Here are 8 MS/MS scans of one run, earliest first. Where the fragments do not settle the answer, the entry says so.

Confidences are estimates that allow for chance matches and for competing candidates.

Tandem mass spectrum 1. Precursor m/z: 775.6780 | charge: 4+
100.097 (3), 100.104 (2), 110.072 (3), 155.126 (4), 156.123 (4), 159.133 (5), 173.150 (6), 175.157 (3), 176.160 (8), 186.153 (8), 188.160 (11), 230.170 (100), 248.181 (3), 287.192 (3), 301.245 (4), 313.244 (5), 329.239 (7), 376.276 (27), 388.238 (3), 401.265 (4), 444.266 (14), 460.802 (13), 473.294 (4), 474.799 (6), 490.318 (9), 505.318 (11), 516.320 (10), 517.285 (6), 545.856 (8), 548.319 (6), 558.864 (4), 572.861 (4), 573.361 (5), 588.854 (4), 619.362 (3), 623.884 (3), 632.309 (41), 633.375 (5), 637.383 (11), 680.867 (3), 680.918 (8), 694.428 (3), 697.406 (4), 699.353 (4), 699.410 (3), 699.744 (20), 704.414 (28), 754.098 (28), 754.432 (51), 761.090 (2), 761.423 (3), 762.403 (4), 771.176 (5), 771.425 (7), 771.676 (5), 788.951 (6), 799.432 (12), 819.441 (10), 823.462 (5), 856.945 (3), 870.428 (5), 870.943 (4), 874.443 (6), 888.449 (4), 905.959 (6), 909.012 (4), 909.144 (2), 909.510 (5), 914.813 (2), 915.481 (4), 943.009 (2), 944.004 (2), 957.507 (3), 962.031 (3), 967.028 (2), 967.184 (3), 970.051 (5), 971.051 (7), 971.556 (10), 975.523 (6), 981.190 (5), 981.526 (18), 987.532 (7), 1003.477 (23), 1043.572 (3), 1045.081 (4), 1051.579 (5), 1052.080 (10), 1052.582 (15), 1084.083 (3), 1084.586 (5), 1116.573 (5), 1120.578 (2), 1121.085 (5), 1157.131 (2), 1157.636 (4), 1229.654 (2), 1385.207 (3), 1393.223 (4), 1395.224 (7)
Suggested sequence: unknown

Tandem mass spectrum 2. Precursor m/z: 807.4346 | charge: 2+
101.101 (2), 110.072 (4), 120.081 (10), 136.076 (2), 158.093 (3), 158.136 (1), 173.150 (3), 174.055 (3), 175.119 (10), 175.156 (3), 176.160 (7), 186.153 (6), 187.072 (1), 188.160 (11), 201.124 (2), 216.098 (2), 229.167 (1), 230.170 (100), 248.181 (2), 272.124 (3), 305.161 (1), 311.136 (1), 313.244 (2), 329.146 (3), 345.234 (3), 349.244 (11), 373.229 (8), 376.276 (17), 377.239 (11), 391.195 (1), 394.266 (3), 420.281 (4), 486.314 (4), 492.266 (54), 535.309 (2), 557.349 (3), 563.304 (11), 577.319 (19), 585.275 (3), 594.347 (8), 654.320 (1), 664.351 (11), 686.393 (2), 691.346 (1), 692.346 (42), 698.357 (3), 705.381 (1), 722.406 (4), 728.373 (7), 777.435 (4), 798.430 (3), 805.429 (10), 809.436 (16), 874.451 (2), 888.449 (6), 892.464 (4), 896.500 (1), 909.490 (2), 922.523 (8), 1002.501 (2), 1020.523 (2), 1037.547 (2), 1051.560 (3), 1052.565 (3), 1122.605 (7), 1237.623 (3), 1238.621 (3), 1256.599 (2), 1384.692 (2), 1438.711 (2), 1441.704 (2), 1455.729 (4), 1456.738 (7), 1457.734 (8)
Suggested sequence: [TMT6plex]-FDAEISQW[Dioxidation]K[TMT6plex] (strong, 90%)
Mods: a TMT 6/10/11-plex tag on the N-terminus, dioxidation on W8 and a TMT 6/10/11-plex tag on K9; Protein match: E3 SUMO-protein ligase RanBP2 (Ranbp2, Q9ERU9); Organism: Mus musculus
Assignments:
376.276 y1 +K[TMT6plex]
594.347 y2 +W[Dioxidation]
722.406 y3 +Q
809.436 y4 +S
922.523 y5 +I
1051.560 y6 +E
1122.605 y7 +A
1237.623 y8 +D
377.239 b1 +[TMT6plex]-F
492.266 b2 +D
563.304 b3 +A
692.346 b4 +E
805.429 b5 +I
892.464 b6 +S
1020.523 b7 +Q
577.319 y2-NH3
705.381 y3-NH3
874.451 b6-H2O
1002.501 b7-H2O
349.244 a1
535.309 a3
664.351 a4
777.435 a5
798.430 precursor-H2O++
187.072 internal DA
201.124 internal IS
216.098 internal SQ
120.081 immonium F
230.170 cleaved tag
1052.565 y6 M+1
1238.621 y8 M+1

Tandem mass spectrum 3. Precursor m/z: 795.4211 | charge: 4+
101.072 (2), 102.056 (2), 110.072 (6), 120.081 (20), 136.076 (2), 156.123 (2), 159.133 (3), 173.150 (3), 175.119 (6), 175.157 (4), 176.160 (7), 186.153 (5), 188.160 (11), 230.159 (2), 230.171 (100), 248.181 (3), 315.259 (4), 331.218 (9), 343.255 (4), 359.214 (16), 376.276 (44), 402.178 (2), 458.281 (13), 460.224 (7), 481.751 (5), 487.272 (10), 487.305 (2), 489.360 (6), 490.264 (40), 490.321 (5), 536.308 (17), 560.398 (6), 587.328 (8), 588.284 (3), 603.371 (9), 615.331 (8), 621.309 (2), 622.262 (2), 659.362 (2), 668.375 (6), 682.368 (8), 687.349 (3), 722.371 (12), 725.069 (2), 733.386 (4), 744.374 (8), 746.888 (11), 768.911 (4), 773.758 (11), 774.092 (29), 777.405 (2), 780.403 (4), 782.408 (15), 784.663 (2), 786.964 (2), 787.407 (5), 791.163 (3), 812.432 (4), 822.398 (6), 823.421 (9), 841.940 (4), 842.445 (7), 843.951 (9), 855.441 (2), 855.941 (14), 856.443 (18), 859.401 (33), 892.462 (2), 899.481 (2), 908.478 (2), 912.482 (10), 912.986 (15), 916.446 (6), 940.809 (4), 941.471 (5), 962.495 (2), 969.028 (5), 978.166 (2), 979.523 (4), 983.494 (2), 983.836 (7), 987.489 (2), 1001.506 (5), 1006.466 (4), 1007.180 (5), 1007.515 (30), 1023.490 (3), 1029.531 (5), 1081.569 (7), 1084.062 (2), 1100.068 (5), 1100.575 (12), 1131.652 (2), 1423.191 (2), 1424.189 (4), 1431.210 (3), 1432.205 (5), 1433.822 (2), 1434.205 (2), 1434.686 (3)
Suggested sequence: [TMT6plex]-EQQEDFK[TMT6plex]EAFLLFDRTGEC[Carbamidomethyl]K[TMT6plex] as its M+1 isotope (very strong, 99%)
Mods: a TMT 6/10/11-plex tag on the N-terminus, a TMT 6/10/11-plex tag on K7, carbamidomethylation on C19 and a TMT 6/10/11-plex tag on K20; Protein match: Myosin light chain 1/3, skeletal muscle isoform (Myl1, P05977); Organism: Mus musculus
Assignments:
376.276 y1 +K[TMT6plex]
536.308 y2 +C[Carbamidomethyl]
722.371 y4 +GE
823.421 y5 +T
979.523 y6 +R
490.264 y6++
621.309 y8++ +FD
773.758 y15+++
359.214 b1 +[TMT6plex]-E
487.272 b2 +Q
615.331 b3 +Q
744.374 b4 +E
859.401 b5 +D
1006.466 b6 +F
682.368 b7++ +K[TMT6plex]
746.888 b8++ +E
782.408 b9++ +A
855.941 b10++ +F
912.482 b11++ +L
969.028 b12++ +L
1100.068 b14++ +FD
962.495 y6-NH3
481.751 y6-NH3++
331.218 a1
487.305 internal K[TMT6plex]E
101.072 immonium Q
102.056 immonium E
120.081 immonium F
230.171 cleaved tag
774.092 y15+++ M+1
856.443 b10++ M+1
912.986 b11++ M+1
1100.575 b14++ M+1

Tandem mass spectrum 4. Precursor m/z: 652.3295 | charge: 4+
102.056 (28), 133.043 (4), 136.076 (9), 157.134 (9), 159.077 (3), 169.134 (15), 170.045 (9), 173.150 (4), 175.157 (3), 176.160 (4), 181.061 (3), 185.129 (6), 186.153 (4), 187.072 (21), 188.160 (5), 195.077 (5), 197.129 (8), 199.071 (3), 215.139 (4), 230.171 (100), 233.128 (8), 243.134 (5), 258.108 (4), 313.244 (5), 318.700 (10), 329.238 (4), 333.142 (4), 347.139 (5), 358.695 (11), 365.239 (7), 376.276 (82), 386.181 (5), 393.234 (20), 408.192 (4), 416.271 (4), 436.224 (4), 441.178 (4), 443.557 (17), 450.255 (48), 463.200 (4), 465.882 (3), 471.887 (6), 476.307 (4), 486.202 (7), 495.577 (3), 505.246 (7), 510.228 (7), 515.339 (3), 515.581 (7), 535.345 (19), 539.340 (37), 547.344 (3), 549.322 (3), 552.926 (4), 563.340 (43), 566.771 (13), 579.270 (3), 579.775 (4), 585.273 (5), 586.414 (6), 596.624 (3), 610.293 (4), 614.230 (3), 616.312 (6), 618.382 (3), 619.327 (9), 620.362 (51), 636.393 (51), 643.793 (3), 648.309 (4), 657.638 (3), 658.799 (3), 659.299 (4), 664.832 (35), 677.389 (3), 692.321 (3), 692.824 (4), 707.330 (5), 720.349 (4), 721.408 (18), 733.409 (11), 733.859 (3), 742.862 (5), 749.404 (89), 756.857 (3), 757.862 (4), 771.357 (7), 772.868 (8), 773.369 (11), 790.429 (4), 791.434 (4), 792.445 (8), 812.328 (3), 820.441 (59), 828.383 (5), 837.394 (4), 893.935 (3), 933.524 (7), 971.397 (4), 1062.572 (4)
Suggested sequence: no reliable match

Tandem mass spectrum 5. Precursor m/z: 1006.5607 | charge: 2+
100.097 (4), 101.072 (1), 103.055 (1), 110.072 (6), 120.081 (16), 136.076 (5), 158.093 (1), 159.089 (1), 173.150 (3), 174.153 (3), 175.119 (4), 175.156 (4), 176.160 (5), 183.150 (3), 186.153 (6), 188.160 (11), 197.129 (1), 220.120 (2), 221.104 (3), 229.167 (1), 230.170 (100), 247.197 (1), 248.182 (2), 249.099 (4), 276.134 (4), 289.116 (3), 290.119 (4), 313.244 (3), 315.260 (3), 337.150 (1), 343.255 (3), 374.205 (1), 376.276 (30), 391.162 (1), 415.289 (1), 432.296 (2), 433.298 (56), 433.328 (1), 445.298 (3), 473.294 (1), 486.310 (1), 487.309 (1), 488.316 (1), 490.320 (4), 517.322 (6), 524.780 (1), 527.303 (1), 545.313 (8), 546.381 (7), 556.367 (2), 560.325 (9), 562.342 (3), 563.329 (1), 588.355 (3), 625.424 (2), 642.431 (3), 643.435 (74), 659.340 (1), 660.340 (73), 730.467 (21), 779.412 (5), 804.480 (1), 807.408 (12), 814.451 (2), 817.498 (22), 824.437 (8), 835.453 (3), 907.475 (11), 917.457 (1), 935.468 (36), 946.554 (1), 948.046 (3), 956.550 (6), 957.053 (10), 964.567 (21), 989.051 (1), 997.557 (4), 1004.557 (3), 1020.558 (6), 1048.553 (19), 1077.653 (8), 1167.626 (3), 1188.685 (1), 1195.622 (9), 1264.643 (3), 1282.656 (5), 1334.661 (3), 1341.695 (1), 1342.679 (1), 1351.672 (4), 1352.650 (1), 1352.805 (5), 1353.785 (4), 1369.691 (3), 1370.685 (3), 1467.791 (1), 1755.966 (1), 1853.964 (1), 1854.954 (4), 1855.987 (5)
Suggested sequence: [TMT6plex]-SK[Succinyl]DFQLFSSPLGK[TMT6plex] (strong, 90%)
Mods: a TMT 6/10/11-plex tag on the N-terminus, succinylation on K2 and a TMT 6/10/11-plex tag on K13; Protein match: Serotransferrin (Tf, Q921I1); Organism: Mus musculus
Assignments:
376.276 y1 +K[TMT6plex]
433.298 y2 +G
546.381 y3 +L
643.435 y4 +P
730.467 y5 +S
817.498 y6 +S
964.567 y7 +F
1077.653 y8 +L
545.313 b2 +[TMT6plex]-SK[Succinyl]
660.340 b3 +D
807.408 b4 +F
935.468 b5 +Q
1048.553 b6 +L
524.780 b6++
1195.622 b7 +F
1282.656 b8 +S
1369.691 b9 +S
415.289 y2-H2O
625.424 y4-H2O
946.554 y7-H2O
1188.685 y9-NH3
527.303 b2-H2O
917.457 b5-H2O
1264.643 b8-H2O
1351.672 b9-H2O
1352.650 b9-NH3
517.322 a2
779.412 a4
907.475 a5
1020.558 a6
1167.626 a7
1341.695 a9
997.557 precursor-H2O++
276.134 internal FQ
391.162 internal DFQ
101.072 immonium Q
120.081 immonium F
230.170 cleaved tag
1370.685 b9 M+1

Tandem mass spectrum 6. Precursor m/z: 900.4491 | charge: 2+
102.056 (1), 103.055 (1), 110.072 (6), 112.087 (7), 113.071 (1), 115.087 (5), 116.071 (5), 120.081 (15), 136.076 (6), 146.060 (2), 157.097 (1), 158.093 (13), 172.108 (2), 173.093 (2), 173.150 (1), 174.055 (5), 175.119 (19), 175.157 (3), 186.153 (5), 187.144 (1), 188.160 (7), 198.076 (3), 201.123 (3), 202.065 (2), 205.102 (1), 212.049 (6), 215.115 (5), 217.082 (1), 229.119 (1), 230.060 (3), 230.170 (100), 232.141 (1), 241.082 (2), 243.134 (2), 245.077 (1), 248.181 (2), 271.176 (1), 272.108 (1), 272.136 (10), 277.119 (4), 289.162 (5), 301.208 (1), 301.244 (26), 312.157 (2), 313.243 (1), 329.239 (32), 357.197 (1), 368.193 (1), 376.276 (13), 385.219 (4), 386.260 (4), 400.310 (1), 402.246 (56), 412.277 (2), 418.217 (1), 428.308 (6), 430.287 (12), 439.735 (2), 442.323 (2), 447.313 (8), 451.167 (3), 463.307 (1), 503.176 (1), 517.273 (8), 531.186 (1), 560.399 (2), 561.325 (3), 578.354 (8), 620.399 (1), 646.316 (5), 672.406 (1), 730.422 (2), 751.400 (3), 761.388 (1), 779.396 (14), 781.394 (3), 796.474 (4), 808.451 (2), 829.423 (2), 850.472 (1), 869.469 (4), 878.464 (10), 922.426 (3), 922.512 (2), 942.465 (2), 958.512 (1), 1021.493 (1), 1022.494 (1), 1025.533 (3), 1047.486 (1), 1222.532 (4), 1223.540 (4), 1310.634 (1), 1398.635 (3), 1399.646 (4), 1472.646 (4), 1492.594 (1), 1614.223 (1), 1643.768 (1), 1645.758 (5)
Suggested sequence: [TMT6plex]-VTMW[Dioxidation]VFEEDIGGR (strong, 90%)
Mods: a TMT 6/10/11-plex tag on the N-terminus and dioxidation on W4; Protein match: Glycerol-3-phosphate dehydrogenase [NAD(+)], cytoplasmic (Gpd1, P13707); Organism: Mus musculus
Assignments:
175.119 y1 +R
232.141 y2 +G
289.162 y3 +G
402.246 y4 +I
517.273 y5 +D
646.316 y6 +E
922.426 y8 +FE
1021.493 y9 +V
329.239 b1 +[TMT6plex]-V
430.287 b2 +T
561.325 b3 +M
779.396 b4 +W[Dioxidation]
878.464 b5 +V
1025.533 b6 +F
1398.635 b9 +EED
158.093 y1-NH3
215.115 y2-NH3
272.136 y3-NH3
385.219 y4-NH3
1222.532 y10-NH3
412.277 b2-H2O
761.388 b4-H2O
301.244 a1
751.400 a4
850.472 a5
201.123 internal DI-CO
217.082 internal ED-CO
229.119 internal DI
245.077 internal ED
277.119 internal FE
451.167 internal TMW[Dioxidation]
102.056 immonium E
112.087 immonium R-NH3
120.081 immonium F
230.170 cleaved tag
1022.494 y9 M+1
1223.540 y10-NH3 M+1
1399.646 b9 M+1

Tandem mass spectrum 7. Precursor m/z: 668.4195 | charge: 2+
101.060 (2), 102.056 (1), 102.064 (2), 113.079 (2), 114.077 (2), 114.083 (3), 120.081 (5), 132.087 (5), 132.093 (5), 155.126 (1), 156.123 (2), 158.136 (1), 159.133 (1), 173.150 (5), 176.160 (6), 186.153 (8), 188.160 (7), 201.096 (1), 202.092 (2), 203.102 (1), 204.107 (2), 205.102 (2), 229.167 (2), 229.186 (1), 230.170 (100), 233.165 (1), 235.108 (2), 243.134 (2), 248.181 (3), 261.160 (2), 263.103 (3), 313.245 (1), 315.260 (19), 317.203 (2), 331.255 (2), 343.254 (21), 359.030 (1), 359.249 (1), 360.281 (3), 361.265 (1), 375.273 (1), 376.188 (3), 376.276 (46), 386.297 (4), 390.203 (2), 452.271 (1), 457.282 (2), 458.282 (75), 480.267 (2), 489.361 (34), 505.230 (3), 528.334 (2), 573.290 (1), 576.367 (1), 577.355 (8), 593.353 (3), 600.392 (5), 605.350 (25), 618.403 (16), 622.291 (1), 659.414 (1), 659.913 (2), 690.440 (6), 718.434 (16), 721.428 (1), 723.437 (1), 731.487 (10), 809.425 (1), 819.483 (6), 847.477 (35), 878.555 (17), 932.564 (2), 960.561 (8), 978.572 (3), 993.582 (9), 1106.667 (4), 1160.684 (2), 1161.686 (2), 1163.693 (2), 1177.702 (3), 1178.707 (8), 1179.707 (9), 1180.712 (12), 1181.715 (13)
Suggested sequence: [TMT6plex]-LN[Deamidated]FLEIK[TMT6plex] (very strong, 99%)
Mods: a TMT 6/10/11-plex tag on the N-terminus, deamidation on N2 and a TMT 6/10/11-plex tag on K7; Protein match: Myosin-binding protein C, fast-type (Mybpc2, Q5XKE0); Organism: Mus musculus
Assignments:
376.276 y1 +K[TMT6plex]
489.361 y2 +I
618.403 y3 +E
731.487 y4 +L
878.555 y5 +F
993.582 y6 +N[Deamidated]
343.254 b1 +[TMT6plex]-L
458.282 b2 +N[Deamidated]
605.350 b3 +F
718.434 b4 +L
847.477 b5 +E
960.561 b6 +I
359.249 y1-NH3
600.392 y3-H2O
315.260 a1
577.355 a3
690.440 a4
819.483 a5
932.564 a6
659.414 precursor-H2O++
233.165 internal FL-CO
235.108 internal N[Deamidated]F-CO
243.134 internal LE
261.160 internal FL
263.103 internal N[Deamidated]F
376.188 internal N[Deamidated]FL
390.203 internal FLE
505.230 internal N[Deamidated]FLE
102.056 immonium E
120.081 immonium F
230.170 cleaved tag
659.913 precursor-H2O++ M+1

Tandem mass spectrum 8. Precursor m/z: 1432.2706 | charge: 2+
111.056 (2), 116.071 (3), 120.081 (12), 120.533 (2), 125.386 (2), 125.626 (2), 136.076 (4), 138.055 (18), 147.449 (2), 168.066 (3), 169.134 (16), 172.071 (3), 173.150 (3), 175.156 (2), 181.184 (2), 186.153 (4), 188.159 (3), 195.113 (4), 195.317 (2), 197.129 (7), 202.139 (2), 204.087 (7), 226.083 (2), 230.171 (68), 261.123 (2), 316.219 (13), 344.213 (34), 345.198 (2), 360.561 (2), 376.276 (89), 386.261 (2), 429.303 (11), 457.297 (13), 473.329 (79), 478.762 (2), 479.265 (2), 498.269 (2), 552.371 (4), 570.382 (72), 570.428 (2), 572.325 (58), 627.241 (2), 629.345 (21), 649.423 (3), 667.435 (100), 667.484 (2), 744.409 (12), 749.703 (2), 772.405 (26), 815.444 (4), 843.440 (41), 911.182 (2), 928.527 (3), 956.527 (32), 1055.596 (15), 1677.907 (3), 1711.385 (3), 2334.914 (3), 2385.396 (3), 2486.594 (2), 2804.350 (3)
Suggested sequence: [TMT6plex]-NIDGE[Methyl]ALVGNESFYPVFTPPPK[TMT6plex] (strong, 90%)
Mods: a TMT 6/10/11-plex tag on the N-terminus, methylation on E5 and a TMT 6/10/11-plex tag on K22; Protein match: AMP deaminase 1 (Ampd1, Q3V1D3); Organism: Mus musculus
Assignments:
376.276 y1 +K[TMT6plex]
473.329 y2 +P
570.382 y3 +P
667.435 y4 +P
344.213 b1 +[TMT6plex]-N
457.297 b2 +I
572.325 b3 +D
629.345 b4 +G
772.405 b5 +E[Methyl]
843.440 b6 +A
956.527 b7 +L
1055.596 b8 +V
552.371 y3-H2O
649.423 y4-H2O
316.219 a1
429.303 a2
744.409 a5
815.444 a6
928.527 a7
169.134 internal PV-CO
172.071 internal GN
195.113 internal PP
197.129 internal PV
261.123 internal YP
120.081 immonium F
136.076 immonium Y
230.171 cleaved tag

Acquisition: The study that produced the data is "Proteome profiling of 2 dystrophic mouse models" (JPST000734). The sample material stems from Mus musculus. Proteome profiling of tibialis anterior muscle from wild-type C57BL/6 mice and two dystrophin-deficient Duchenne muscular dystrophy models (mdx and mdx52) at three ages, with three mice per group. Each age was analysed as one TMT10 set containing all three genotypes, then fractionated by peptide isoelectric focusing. Experimental condition: strain: C57BL/6 background; material: tibialis anterior muscle; health: mixed: healthy and Duchenne muscular dystrophy models; time: 80 weeks of age; multiplexed genotypes: wild type, mdx, mdx52 (3 mice each); fraction: IEF fraction 38. The digest was prepared with trypsin. Instrument: Q Exactive (fragmentation by HCD).